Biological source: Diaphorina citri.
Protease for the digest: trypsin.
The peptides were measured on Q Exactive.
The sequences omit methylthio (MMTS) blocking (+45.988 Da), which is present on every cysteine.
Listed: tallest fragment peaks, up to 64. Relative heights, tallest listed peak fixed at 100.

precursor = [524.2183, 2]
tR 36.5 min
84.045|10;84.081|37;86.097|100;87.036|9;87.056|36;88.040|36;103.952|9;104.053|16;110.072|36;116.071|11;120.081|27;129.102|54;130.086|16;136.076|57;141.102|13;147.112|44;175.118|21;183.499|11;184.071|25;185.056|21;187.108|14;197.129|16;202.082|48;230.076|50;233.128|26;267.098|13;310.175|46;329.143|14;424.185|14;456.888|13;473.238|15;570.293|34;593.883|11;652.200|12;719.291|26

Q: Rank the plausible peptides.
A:
  NDVCPYYK (prob. 0.99)

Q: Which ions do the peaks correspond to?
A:
imm K-NH3	84.081
a1	87.056
imm D	88.040
y1-H2O	129.102
y1-NH3	130.086
imm Y	136.076
y1	147.112
a2	202.082
b2	230.076
y2	310.175
b3	329.143
int. PYY	424.185
y3	473.238
y4	570.293
y5	719.291